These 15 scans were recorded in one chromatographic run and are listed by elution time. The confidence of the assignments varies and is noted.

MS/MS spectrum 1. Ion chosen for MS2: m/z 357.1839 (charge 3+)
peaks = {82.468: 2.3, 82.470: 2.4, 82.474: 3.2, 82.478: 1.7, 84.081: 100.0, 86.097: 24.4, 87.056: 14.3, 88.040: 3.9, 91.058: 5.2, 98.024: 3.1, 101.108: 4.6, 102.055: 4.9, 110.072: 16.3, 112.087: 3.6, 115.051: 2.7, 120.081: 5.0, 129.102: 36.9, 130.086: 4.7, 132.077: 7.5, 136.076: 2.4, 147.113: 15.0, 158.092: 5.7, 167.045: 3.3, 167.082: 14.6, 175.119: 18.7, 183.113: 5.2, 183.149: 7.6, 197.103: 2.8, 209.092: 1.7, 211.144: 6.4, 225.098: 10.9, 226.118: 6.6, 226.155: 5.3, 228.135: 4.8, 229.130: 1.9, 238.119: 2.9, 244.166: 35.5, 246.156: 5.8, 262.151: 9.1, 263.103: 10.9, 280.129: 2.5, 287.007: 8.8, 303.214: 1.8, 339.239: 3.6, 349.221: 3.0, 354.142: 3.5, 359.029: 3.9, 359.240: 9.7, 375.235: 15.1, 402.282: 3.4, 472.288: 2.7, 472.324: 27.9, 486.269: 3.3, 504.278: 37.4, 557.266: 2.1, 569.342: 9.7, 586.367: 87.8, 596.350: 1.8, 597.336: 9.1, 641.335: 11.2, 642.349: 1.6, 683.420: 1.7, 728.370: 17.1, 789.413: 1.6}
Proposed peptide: NQVSHELSR
ID confidence: very high
PTMs: none; Formula: C43H72N16O16; Mass error: -1.3 ppm; Observed mass: 1068.530 Da; Order not fixed by the main ion series: N1-V3
Fragment annotation: imm(L/I) 86.097, a1 87.056, imm(E) 102.055, imm(H) 110.072, imm(R-NH3) 112.087, y1-NH3 158.092, y1 175.119, b2-H2O 225.098, y2 262.151, internal SHE 354.142, y3 375.235, y4-H2O 486.269, y4 504.278, y5 641.335, y6 728.370

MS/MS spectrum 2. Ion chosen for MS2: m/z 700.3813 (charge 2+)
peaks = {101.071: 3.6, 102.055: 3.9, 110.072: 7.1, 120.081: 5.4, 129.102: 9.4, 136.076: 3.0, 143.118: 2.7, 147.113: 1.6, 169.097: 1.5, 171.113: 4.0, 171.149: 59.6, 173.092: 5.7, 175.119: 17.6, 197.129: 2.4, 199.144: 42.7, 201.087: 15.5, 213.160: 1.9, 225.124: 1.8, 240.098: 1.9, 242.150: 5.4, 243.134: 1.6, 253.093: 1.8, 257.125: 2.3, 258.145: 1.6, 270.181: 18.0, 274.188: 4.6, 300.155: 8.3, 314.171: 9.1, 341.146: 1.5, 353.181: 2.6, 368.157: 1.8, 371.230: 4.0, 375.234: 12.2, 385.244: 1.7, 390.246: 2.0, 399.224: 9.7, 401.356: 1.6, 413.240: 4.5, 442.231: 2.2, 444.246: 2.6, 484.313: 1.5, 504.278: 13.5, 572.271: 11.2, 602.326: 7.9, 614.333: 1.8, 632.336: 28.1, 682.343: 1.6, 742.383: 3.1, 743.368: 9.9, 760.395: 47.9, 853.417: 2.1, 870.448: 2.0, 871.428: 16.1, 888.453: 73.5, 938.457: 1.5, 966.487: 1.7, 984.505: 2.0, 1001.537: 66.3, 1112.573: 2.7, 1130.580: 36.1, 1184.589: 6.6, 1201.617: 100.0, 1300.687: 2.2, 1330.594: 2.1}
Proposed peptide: VVAELQQQETVR
ID confidence: very high
PTMs: none; Formula: C59H102N18O21; Mass error: +1.0 ppm; Observed mass: 1398.748 Da; Order not fixed by the main ion series: none
Fragment annotation: imm(Q) 101.071, imm(E) 102.055, internal VA-CO 143.118, internal VA 171.113, a2 171.149, internal AE-CO 173.092, y1 175.119, b2 199.144, internal AE 201.087, internal EL-H2O 225.124, internal LQ 242.150, internal EL 243.134, internal QQ 257.125, b3 270.181, y2 274.188, internal VAE 300.155, internal AEL 314.171, a4 371.230, y3 375.234, b4 399.224, internal VAEL 413.240, internal AELQ 442.231, y4 504.278, y5 632.336, y6-H2O 742.383, y6-NH3 743.368, y6 760.395, y7-H2O 870.448, y7-NH3 871.428, y7 888.453, y8-NH3 984.505, y8 1001.537, y9-H2O 1112.573, y9 1130.580, y10-NH3 1184.589, y10 1201.617, y11 1300.687

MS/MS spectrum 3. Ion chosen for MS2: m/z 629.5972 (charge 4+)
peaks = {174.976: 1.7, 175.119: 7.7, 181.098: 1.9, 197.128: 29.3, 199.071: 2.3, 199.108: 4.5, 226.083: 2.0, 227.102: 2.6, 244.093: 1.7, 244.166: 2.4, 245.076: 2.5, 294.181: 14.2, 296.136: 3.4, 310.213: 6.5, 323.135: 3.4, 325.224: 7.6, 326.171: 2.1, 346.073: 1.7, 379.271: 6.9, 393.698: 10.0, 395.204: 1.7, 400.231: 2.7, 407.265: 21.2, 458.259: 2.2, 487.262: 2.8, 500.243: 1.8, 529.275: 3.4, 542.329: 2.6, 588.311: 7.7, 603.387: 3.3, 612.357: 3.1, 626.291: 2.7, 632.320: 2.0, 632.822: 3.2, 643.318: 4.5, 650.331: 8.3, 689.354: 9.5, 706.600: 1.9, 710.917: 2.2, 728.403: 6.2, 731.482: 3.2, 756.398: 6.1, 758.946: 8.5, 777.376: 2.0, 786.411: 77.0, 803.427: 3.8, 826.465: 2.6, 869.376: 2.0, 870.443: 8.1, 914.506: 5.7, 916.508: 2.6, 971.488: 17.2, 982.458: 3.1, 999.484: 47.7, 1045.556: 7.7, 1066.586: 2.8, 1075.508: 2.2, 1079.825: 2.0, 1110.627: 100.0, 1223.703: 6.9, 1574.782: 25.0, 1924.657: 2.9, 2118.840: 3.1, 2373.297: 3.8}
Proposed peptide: KRDENLNEPPVIPVKPTTGSAPR
ID confidence: very high
PTMs: none; Formula: C109H183N33O35; Mass error: +1.7 ppm; Observed mass: 2514.360 Da; Order not fixed by the main ion series: K1-D3, P9-V11, P13-V14, G19-P22
Fragment annotation: y1 175.119, internal PT-H2O 181.098, internal PV 197.128, internal PT 199.108, internal EN-H2O 226.083, internal EP 227.102, internal EN 244.093, internal DE 245.076, internal PPV 294.181, internal PVI 310.213, internal PVK 325.224, b3 400.231, internal PPVI 407.265, y5 487.262, b8^2 500.243, b4 529.275, y6 588.311, internal PPVIPV 603.387, y12^2 612.357, b5-NH3 626.291, b5 643.318, y7 689.354, a6 728.403, b6 756.398, y15^2 758.946, y8 786.411, b7 870.443, y9 914.506, a8 971.488, b8-NH3 982.458, b8 999.484, y11 1110.627, y12 1223.703

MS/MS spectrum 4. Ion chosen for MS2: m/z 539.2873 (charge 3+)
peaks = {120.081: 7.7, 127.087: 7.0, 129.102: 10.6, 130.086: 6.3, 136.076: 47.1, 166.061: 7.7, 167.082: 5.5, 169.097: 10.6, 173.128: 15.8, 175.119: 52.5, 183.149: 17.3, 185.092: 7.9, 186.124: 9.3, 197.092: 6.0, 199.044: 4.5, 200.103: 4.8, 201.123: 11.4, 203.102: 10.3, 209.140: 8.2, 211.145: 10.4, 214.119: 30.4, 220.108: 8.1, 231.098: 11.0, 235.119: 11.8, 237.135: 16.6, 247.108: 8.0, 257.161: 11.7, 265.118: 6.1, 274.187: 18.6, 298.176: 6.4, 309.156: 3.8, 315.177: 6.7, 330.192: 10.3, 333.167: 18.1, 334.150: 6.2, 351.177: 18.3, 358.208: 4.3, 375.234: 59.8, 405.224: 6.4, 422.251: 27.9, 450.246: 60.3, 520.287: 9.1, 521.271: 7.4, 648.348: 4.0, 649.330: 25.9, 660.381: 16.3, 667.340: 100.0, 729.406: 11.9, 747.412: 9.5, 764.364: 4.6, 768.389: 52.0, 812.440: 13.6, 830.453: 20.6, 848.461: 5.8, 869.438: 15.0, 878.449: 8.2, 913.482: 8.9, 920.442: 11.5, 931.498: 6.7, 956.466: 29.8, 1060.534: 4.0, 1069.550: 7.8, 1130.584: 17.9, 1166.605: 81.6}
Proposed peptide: VNVHPLSTTEYTVR
ID confidence: high
Competing matches: VNHVPLSTTEYTVR - very low
These differ by one swap of neighbours.
PTMs: none; Formula: C71H114N20O23; Mass error: +2.2 ppm; Observed mass: 1614.840 Da; Order not fixed by the main ion series: V1-N2, V3-H4, E10-Y11
Fragment annotation for the first candidate: imm(Y) 136.076, internal LS-CO 173.128, y1 175.119, internal PL-CO 183.149, internal TT-H2O 185.092, a2 186.124, b2-NH3 197.092, internal LS 201.123, internal TT 203.102, internal VH-CO 209.140, internal PL 211.145, b2 214.119, internal TE 231.098, internal HP 235.119, internal VH 237.135, internal YT-H2O 247.108, y2-NH3 257.161, internal YT 265.118, y2 274.187, internal PLS 298.176, internal NVH 351.177, y3-NH3 358.208, y3 375.234, a4 422.251, b4 450.246, y4-H2O 520.287, y4-NH3 521.271, y5-H2O 649.330, b6 660.381, y5 667.340, b7-H2O 729.406, b7 747.412, y6 768.389, b8-H2O 830.453, b8 848.461, y7 869.438, b9-H2O 931.498, y8 956.466, b10-H2O 1060.534, y9 1069.550, y10 1166.605

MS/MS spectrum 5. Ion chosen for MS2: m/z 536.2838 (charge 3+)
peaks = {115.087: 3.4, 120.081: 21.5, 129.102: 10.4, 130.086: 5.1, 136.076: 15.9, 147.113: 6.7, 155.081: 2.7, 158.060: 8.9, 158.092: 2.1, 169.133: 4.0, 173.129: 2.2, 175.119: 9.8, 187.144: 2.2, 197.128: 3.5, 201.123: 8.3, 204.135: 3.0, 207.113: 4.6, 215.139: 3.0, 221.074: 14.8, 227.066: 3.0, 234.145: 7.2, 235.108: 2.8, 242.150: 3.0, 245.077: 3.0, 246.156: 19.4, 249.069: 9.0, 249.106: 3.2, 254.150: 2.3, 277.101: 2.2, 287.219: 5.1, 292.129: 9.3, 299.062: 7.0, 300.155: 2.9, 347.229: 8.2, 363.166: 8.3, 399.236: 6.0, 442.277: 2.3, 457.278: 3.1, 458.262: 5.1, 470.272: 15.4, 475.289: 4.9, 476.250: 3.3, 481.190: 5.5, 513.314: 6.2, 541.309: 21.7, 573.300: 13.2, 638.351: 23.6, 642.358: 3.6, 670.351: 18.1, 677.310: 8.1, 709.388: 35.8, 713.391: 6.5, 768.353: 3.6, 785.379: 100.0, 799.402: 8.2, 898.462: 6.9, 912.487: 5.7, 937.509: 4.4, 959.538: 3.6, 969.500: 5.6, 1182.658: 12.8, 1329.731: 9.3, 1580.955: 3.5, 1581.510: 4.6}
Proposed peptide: RIEAAEDIAYQLSK
ID confidence: very high
PTMs: none; Formula: C70H115N19O24; Mass error: -4.1 ppm; Observed mass: 1605.830 Da; Order not fixed by the main ion series: R1-E3
Fragment annotation: y1-H2O 129.102, y1-NH3 130.086, imm(Y) 136.076, y1 147.113, internal LS-CO 173.129, internal LS 201.123, internal AY-CO 207.113, internal ED-H2O 227.066, y2 234.145, internal AY 235.108, internal QL 242.150, internal ED 245.077, internal YQ 292.129, internal DIA 300.155, y3 347.229, internal AYQ 363.166, b3 399.236, a4 442.277, y4-H2O 457.278, y4-NH3 458.262, b4 470.272, y4 475.289, b9-H2O^2 476.250, a5 513.314, b5 541.309, y5 638.351, a6 642.358, b6 670.351, y6 709.388, b7-NH3 768.353, b7 785.379, b8 898.462, b9 969.500

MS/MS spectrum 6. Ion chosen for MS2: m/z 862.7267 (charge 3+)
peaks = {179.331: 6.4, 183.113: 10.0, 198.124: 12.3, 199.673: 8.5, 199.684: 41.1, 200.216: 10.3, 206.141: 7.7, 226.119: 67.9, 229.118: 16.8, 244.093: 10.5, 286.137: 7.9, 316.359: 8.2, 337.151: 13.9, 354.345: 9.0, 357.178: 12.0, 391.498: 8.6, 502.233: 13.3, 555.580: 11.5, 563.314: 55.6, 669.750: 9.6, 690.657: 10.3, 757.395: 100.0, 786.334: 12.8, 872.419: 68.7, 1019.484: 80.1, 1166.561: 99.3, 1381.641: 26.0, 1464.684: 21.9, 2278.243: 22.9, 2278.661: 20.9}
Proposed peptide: LDQPQFEAEM(+15.99)SQFFDGHSTTVR
ID confidence: high
PTMs: oxidation on M10; Formula: C112H164N30O39S; Mass error: +3.5 ppm; Observed mass: 2585.158 Da; Order not fixed by the main ion series: L1-D2, P4-M10, S11-Q12, G16-H17, S18-R22
Fragment annotation: internal QP-CO 198.124, internal QP 226.119, b2 229.118, internal DQ 244.093, b3 357.178, internal PQFE 502.233, y5 563.314, y7 757.395, y8 872.419, y9 1019.484, y10 1166.561, y12 1381.641, y13-CH4SO 1464.684

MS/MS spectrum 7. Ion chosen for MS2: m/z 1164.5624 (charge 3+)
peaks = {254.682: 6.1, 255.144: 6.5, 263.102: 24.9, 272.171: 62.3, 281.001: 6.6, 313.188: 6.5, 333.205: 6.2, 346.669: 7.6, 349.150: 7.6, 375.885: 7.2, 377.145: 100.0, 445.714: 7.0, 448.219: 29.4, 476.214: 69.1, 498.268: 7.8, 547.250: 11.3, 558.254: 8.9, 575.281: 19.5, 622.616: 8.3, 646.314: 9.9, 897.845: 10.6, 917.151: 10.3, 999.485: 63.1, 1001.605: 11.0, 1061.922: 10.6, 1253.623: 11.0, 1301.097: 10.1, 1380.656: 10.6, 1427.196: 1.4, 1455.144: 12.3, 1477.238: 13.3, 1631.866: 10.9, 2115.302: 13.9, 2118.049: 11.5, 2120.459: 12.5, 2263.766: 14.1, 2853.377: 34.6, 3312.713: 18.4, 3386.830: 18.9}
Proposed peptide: DFNVVAYNQTM(+15.99)QQIAASNRPIDVNSNSPEPR
ID confidence: high
PTMs: oxidation on M11; Formula: C147H231N45O52S; Mass error: +3.4 ppm; Observed mass: 3490.665 Da; Order not fixed by the main ion series: D1-F2, Y7-D22, V23-S27, P28-E29, P30-R31
Fragment annotation: y2-NH3 255.144, b2 263.102, y2 272.171, internal NVV 313.188, a3 349.150, b3 377.145, a4 448.219, b4 476.214, y4 498.268, b5-NH3 558.254, b5 575.281, b6 646.314, y9 999.485, y26-CH4SO 2853.377

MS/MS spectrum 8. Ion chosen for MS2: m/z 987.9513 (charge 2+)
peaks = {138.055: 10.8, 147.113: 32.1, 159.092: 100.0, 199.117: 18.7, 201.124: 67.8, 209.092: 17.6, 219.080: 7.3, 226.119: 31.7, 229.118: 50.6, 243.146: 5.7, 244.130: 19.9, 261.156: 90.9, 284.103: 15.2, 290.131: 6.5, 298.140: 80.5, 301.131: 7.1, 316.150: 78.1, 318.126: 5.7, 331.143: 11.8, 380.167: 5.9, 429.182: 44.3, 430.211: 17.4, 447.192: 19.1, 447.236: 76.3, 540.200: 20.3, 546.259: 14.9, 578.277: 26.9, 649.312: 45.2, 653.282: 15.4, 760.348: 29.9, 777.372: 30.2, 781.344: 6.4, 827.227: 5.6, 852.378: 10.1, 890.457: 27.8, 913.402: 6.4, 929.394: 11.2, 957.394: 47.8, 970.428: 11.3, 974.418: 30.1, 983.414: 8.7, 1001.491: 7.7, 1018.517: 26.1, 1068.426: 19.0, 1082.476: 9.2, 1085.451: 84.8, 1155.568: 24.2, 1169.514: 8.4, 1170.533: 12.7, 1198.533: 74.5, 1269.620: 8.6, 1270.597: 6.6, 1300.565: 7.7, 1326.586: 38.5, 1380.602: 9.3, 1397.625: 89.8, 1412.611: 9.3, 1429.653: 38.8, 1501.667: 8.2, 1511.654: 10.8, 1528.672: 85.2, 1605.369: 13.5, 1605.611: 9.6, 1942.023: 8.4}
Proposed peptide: DLSMVC(+57.02)NHQIQAMWNK
ID confidence: very high
PTMs: carbamidomethylation on C6; Formula: C83H131N25O25S3; Mass error: -1.5 ppm; Observed mass: 1973.888 Da; Order not fixed by the main ion series: D1-L2
Fragment annotation: y1 147.113, imm(W) 159.092, a2 201.124, internal SM 219.080, b2 229.118, y2-H2O 243.146, y2-NH3 244.130, y2 261.156, internal MW-CO 290.131, b3-H2O 298.140, internal WN 301.131, b3 316.150, internal MW 318.126, internal QAM 331.143, internal NHQ 380.167, b4-H2O 429.182, y3-NH3 430.211, b4 447.192, y3 447.236, internal C(+57.02)NHQ 540.200, b5 546.259, y4 578.277, y5 649.312, y6-NH3 760.348, y6 777.372, y7 890.457, a8 929.394, b8 957.394, y8-NH3 1001.491, y8 1018.517, b9-NH3 1068.426, b9 1085.451, y9 1155.568, a10 1170.533, b10 1198.533, y10 1269.620, b11 1326.586, b12-NH3 1380.602, b12 1397.625, y11-NH3 1412.611, y11 1429.653, b13-NH3 1511.654, b13 1528.672

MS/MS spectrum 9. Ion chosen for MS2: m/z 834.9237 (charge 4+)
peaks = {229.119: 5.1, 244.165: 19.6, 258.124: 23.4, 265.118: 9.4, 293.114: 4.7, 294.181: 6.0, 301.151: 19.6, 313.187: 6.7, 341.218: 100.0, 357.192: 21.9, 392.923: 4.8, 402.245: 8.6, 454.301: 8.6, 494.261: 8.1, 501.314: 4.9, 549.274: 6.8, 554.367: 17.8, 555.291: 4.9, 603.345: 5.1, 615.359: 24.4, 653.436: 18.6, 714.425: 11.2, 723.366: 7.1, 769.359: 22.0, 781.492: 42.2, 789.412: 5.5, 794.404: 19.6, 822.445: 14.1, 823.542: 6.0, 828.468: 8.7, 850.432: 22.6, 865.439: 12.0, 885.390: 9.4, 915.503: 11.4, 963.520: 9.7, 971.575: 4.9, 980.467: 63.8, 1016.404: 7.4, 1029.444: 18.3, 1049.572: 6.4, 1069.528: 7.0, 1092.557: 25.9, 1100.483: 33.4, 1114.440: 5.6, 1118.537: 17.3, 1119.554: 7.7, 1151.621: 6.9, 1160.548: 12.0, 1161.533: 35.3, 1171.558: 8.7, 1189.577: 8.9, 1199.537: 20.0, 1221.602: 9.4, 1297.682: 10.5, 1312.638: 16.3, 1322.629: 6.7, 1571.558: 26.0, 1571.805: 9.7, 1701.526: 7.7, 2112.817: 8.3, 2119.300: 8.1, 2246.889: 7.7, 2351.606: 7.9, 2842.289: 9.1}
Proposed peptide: LGVSANSVHGYVIGEHGDSSVAVWSNVNVAGVR
ID confidence: high
PTMs: none; Formula: C145H226N44O47; Mass error: +0.3 ppm; Observed mass: 3335.666 Da; Order not fixed by the main ion series: L1-H9, G10-I13, G14-V23, A30-R33
Fragment annotation: y4 402.245, y5 501.314, y6 615.359, y7 714.425, y8 828.468, y17-NH3^2 850.432, b9 865.439, y9 915.503, b23^2 1118.537, b13 1297.682
Another precursor seems to contribute: YEMGKEDYISVANNTADDIISR (3+, m/z 835.39): b2 293.114, y5 603.345, y7 789.412, b8 1016.404, y11 1189.577

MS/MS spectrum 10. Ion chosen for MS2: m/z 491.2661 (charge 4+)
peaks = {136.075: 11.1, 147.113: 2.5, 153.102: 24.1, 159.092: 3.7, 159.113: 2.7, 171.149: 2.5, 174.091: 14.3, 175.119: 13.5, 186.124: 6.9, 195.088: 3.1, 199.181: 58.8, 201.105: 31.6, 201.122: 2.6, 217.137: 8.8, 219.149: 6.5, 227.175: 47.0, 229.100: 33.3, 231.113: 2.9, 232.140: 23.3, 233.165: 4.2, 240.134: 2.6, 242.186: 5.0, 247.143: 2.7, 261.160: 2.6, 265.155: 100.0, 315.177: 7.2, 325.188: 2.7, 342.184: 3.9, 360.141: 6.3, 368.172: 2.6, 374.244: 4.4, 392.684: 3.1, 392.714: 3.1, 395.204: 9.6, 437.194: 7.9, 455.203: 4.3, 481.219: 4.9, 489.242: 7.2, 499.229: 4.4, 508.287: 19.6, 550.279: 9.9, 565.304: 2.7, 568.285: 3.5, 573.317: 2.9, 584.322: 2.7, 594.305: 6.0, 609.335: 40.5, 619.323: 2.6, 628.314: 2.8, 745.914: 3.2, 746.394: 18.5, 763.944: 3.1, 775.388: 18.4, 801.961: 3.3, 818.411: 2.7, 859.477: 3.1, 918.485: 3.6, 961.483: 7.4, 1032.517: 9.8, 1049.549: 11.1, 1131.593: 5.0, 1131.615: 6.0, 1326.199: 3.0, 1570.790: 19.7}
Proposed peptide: MPMIKNVVASVFRQEGR
ID confidence: high
PTMs: none; Formula: C85H144N26O23S2; Mass error: +0.7 ppm; Observed mass: 1961.035 Da; Order not fixed by the main ion series: M1-P2, I4-V8, A9-R13, Q14-E15
Fragment annotation: y1 175.119, a2 201.105, b2 229.100, y2 232.140, internal PMI 342.184, b3 360.141, y4 489.242, internal PMIKN 584.322, y5-NH3 628.314, y6-NH3 775.388, y14^2 801.961, y8-NH3 961.483, y9-NH3 1032.517, y9 1049.549, y10-NH3 1131.593

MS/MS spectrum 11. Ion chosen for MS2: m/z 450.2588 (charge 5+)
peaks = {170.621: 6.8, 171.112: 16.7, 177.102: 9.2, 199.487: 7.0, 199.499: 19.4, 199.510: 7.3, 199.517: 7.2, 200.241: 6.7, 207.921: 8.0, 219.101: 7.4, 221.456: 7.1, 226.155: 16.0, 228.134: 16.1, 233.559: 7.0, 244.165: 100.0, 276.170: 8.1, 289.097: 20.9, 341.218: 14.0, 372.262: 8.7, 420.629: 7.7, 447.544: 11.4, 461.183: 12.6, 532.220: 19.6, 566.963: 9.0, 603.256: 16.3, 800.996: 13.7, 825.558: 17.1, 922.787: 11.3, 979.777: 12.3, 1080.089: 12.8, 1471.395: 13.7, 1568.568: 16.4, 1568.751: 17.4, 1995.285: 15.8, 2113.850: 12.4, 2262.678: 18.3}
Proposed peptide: DKC(+57.02)GAAAVAGFFKVLNLLKPK
ID confidence: high
PTMs: carbamidomethylation on C3; Formula: C104H171N27O26S; Mass error: -1.5 ppm; Observed mass: 2246.258 Da; Order not fixed by the main ion series: D1-G4, A7-V14, L15-L18, P20-K21
Fragment annotation: y2-H2O 226.155, internal VAG 228.134, y2 244.165, internal C(+57.02)GA 289.097, internal LNL 341.218, y3 372.262, b4 461.183, b5 532.220, b6 603.256, y7 825.558

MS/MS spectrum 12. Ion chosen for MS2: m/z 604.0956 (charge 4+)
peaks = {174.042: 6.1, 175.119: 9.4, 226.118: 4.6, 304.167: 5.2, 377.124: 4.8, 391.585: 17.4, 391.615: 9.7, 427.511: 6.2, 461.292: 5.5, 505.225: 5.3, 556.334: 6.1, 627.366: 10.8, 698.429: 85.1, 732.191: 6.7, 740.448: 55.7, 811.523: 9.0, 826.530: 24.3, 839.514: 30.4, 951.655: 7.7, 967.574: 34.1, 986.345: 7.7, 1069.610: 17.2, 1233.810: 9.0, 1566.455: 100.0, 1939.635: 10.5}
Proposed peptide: (+42.01)-MLRLALVQMFVGADKPANIKR
ID confidence: high
PTMs: acetylation on the N-terminus; Formula: C108H185N31O27S2; Mass error: +1.5 ppm; Observed mass: 2412.353 Da; Order not fixed by the main ion series: M1-L4, M9-V11, G12-D14, P16-K20
Fragment annotation: y1 175.119, internal FVG 304.167, b4 556.334, b5 627.366, y6 698.429, b6 740.448, a7 811.523, y7 826.530, b7 839.514, b8 967.574, y10 1069.610

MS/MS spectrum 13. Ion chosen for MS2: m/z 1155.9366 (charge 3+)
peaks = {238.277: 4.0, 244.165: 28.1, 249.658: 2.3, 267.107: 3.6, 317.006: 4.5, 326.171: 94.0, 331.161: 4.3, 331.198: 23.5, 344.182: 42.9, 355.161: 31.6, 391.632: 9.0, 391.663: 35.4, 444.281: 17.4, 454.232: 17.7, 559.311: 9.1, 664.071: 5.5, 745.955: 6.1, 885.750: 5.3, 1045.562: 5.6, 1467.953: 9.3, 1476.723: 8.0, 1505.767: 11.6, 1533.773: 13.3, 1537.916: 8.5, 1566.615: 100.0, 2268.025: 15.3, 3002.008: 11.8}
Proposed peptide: ITEIPQEVSTLQTLEHLNLFNNC(+57.02)IVDISPK
ID confidence: low
Observed mass: 3464.788 Da
Fragment annotation: y2 244.165, internal EH 267.107, b3-H2O 326.171, y3 331.198, b3 344.182, internal PQE 355.161, y4 444.281, internal PQEV 454.232, y5 559.311, y13 1533.773

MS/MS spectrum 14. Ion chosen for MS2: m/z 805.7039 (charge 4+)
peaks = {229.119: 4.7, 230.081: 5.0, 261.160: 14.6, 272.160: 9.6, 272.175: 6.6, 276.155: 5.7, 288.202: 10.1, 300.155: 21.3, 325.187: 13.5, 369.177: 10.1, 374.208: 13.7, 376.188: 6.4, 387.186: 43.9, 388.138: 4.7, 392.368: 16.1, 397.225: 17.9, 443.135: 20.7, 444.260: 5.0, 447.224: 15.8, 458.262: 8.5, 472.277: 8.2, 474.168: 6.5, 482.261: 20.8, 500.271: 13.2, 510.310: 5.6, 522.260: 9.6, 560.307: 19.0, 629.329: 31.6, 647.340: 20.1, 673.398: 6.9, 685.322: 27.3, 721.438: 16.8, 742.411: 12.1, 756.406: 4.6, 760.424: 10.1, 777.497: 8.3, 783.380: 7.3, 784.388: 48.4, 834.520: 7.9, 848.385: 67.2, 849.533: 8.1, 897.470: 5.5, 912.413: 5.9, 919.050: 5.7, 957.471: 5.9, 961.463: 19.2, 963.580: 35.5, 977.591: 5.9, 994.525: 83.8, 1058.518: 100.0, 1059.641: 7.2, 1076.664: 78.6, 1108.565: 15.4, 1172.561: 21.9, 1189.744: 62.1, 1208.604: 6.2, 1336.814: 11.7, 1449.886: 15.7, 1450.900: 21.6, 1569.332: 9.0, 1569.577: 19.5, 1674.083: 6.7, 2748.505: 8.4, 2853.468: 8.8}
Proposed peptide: SIADIFLINKPKVPLWIVNPLYYM(+15.99)VEK
ID confidence: high
PTMs: oxidation on M24; Formula: C156H243N33O38S; Mass error: +1.5 ppm; Observed mass: 3218.786 Da; Order not fixed by the main ion series: S1-A3, I8-V18, M24-V25, E26-K27
Fragment annotation: b3 272.160, y2 276.155, internal IAD 300.155, internal NPL 325.187, b4-H2O 369.177, internal PLY 374.208, internal DIF 376.188, b4 387.186, internal PLW 397.225, internal ADIF 447.224, y4-CH4SO 458.262, a5 472.277, internal YYM(+15.99) 474.168, b5-H2O 482.261, b5 500.271, internal PLWI 510.310, y4 522.260, b6-H2O 629.329, b6 647.340, y5 685.322, internal PKVPLW 721.438, b7-H2O 742.411, b7 760.424, internal PLYYM(+15.99)V 783.380, y6-CH4SO 784.388, y6 848.385, y7-CH4SO 897.470, y7 961.463, y8-CH4SO 994.525, y8 1058.518, y9-CH4SO 1108.565, y9 1172.561

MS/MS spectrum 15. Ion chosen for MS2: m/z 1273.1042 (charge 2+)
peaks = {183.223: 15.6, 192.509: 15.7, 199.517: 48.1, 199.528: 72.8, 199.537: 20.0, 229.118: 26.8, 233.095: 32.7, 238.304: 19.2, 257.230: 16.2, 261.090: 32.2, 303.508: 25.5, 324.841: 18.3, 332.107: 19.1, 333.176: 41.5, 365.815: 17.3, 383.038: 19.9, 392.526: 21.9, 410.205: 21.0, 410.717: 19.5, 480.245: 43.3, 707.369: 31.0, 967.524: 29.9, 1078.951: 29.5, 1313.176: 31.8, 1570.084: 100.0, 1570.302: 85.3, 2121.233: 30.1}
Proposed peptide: EMLDESPGPLNFTM(+15.99)FINLFGEK
ID confidence: low
Observed mass: 2544.194 Da
Fragment annotation: a2 233.095, b2 261.090, internal DES 332.107, y3 333.176, y4 480.245, y6 707.369, y8 967.524

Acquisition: The sample was prepared from Schistosoma mansoni. Sample details: material: esophageal fragment; time: adult, 45 days after mouse infection. Protein digestion was performed with trypsin.